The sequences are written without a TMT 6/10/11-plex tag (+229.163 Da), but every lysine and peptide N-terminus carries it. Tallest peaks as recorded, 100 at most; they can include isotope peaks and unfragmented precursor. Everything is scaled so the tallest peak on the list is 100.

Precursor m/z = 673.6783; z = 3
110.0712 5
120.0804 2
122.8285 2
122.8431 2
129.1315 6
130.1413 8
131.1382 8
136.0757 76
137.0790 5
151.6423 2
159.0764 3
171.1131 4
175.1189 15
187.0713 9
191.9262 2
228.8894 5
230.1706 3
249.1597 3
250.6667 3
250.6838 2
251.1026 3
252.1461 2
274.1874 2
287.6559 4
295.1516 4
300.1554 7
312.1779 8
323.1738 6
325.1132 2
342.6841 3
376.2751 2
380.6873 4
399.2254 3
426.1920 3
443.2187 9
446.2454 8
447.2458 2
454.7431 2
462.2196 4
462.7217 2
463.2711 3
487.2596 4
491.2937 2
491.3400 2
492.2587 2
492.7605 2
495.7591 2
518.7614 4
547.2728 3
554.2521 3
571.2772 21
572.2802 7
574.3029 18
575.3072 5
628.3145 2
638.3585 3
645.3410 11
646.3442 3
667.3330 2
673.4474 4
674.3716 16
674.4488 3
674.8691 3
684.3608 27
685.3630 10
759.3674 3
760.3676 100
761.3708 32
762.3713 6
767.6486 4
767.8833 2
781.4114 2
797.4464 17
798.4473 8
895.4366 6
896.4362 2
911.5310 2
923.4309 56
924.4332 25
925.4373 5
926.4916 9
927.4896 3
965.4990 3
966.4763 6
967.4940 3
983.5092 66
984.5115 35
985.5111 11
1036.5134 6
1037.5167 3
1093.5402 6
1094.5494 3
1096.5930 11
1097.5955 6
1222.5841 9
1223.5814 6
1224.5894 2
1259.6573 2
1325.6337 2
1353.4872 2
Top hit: SEQADYIGELLQMHR
Confidence: 99%
Mods: only the fixed ones
Error: +1.8 ppm
Share of listed intensity explained: 86%
Cleavages seen: 13 of 14
Protein's organism: Lacticaseibacillus rhamnosus
Neutral mass: 2018.013 Da
Residues whose order the peaks leave open: S1-E2
Peak assignments: 760.3676 -> b5; 136.0757 -> immonium Y; 983.5092 -> y8; 923.4309 -> b6; 984.5115 -> y8 13C; 761.3708 -> b5 13C; 684.3608 -> y5; 924.4332 -> b6 13C; 571.2772 -> y4; 574.3029 -> b3; 797.4464 -> y6; 175.1189 -> y1; 645.3410 -> b4; 985.5111 -> y8 13C2; 1096.5930 -> y9; 685.3630 -> y5 13C; 187.0713 -> int AD; 926.4916 -> y7; 443.2187 -> y3; 1222.5841 -> b9; 798.4473 -> y6 13C; 446.2454 -> b2; 131.1382 -> reporter ion; 312.1779 -> y2; 130.1413 -> reporter ion; 300.1554 -> int IGE; 572.2802 -> y4 13C; 1093.5402 -> b8; 895.4366 -> a6; 1097.5955 -> y9 13C; 1036.5134 -> b7; 129.1315 -> reporter ion; 762.3713 -> b5 13C2; 1223.5814 -> b9 13C; 966.4763 -> y8-NH3; 137.0790 -> immonium Y 13C; 110.0712 -> immonium H; 925.4373 -> b6 13C2; 575.3072 -> b3 13C; 295.1516 -> y2-NH3; 171.1131 -> int IG; 965.4990 -> y8-H2O; 927.4896 -> y7 13C; 1037.5167 -> b7 13C; 554.2521 -> y4-NH3; 646.3442 -> b4 13C; 230.1706 -> tag ion; 399.2254 -> y6++; 426.1920 -> y3-NH3; 159.0764 -> int AD-CO; 342.6841 -> y5++; 1094.5494 -> b8 13C; 454.7431 -> y7-H2O++; 667.3330 -> y5-NH3; 1259.6573 -> y10; 447.2458 -> b2 13C; 628.3145 -> b4-NH3; 492.2587 -> y8++; 492.7605 -> y8++ 13C; 1224.5894 -> b9 13C2; 896.4362 -> a6 13C

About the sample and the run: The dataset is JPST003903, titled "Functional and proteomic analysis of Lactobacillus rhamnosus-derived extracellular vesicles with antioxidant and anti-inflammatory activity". The sample analysed here came from Lacticaseibacillus rhamnosus. Recorded for this sample: strain: BS-Pro-8 (KCTC 15876BP); material: bacterial vesicles (extracellular vesicles and cell-derived vesicles, pooled); method: TMT 6-plex, nano-LC C18, Orbitrap Exploris 480; tmt channels: extracellular vesicles and cell-derived vesicles. The protein sample was treated with trypsin for digestion. How were the ions fragmented? By HCD.